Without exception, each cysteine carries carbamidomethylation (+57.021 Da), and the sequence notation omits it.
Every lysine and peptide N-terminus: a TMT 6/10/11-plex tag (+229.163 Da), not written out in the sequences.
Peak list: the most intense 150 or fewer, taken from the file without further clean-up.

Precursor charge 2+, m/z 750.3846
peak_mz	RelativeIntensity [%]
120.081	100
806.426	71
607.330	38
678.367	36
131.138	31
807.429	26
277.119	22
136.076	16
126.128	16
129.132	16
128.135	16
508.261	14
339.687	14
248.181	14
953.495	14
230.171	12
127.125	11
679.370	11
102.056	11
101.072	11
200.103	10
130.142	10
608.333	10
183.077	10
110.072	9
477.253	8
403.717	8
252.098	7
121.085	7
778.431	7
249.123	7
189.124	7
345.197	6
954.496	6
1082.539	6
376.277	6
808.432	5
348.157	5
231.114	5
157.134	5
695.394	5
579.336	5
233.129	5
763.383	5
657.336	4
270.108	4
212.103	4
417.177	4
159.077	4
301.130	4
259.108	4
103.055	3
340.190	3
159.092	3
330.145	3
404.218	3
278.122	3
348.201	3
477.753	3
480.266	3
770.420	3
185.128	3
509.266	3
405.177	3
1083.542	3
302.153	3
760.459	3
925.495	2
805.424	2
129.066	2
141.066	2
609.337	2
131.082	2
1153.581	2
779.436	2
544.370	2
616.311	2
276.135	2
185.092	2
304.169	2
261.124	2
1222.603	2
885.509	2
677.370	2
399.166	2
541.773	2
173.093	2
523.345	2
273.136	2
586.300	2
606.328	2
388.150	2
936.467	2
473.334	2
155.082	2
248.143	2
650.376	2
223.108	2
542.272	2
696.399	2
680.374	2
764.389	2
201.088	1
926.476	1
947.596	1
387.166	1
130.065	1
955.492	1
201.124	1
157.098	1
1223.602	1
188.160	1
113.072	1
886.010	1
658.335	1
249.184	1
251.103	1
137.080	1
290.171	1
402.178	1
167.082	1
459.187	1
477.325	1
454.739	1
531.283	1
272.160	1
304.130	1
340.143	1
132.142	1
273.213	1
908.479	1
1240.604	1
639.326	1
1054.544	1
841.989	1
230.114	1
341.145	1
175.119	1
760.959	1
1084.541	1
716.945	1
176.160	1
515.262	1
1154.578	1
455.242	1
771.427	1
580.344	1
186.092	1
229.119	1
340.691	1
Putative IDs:
- DYVAQFEASALG, very strong, 99%
Modifications: only the fixed ones
Elemental formula: C65[13C]4H103N14[15N]O22
Theoretical neutral mass: 1498.7507 Da
Intensity explained: 76%
Backbone bonds with an ion: 10 of 11
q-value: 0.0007
Taxon: Bos taurus
Neutral mass: 1498.755 Da
Specificity: one end was not made by the enzyme
Order taken from the database: L11-G12
Fragment matches:
| m/z | ion |
|---|---|
| 120.08 | immonium F |
| 806.43 | b5 |
| 607.33 | b3 |
| 678.37 | b4 |
| 131.14 | reporter ion |
| 807.43 | b5 isotope |
| 277.12 | internal FE |
| 136.08 | immonium Y |
| 126.13 | reporter ion |
| 129.13 | reporter ion |
| 128.14 | reporter ion |
| 508.26 | b2 |
| 953.50 | b6 |
| 230.17 | intact tag |
| 127.13 | reporter ion |
| 679.37 | b4 isotope |
| 102.06 | immonium E |
| 101.07 | immonium Q |
| 200.10 | internal AQ |
| 130.14 | reporter ion |
| 608.33 | b3 isotope |
| 183.08 | internal EA-H2O |
| 121.09 | immonium F isotope |
| 778.43 | a5 |
| 249.12 | internal FE-CO |
| 189.12 | y2 |
| 345.20 | b1 |
| 954.50 | b6 isotope |
| 1082.54 | b7 |
| 808.43 | b5 2nd isotope |
| 348.16 | internal FEA |
| 157.13 | internal AL-CO |
| 579.34 | a3 |
| 212.10 | internal ASA-H2O |
| 159.08 | internal AS |
| 259.11 | internal FE-H2O |
| 330.15 | internal FEA-H2O |
| 278.12 | internal FE isotope |
| 480.27 | a2 |
| 185.13 | internal AL |
| 509.27 | b2 isotope |
| 405.18 | internal QFE |
| 1083.54 | b7 isotope |
| 925.50 | a6 |
| 141.07 | internal AS-H2O |
| 609.34 | b3 2nd isotope |
| 131.08 | internal AS-CO |
| 1153.58 | b8 |
| 779.44 | a5 isotope |
| 276.14 | internal QF |
| 1222.60 | b9-H2O |
| 173.09 | internal EA-CO |
| 936.47 | b6-NH3 |
| 650.38 | a4 |
| 680.37 | b4 2nd isotope |
| 201.09 | internal EA |
| 387.17 | internal QFE-H2O |
| 955.49 | b6 2nd isotope |
| 1223.60 | b9-H2O isotope |
| 137.08 | immonium Y isotope |
| 272.16 | internal SAL |
| 132.14 | reporter ion isotope |
| 1240.60 | b9 |
| 1054.54 | a7 |
| 230.11 | internal ASA |
| 1084.54 | b7 2nd isotope |
| 1154.58 | b8 isotope |
| 580.34 | a3 isotope |

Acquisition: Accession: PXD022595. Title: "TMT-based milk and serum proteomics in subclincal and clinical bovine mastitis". Sample species: Bos taurus. Sample details: material: serum. Protease for the digest: trypsin. For these measurements the instrument was Q Exactive.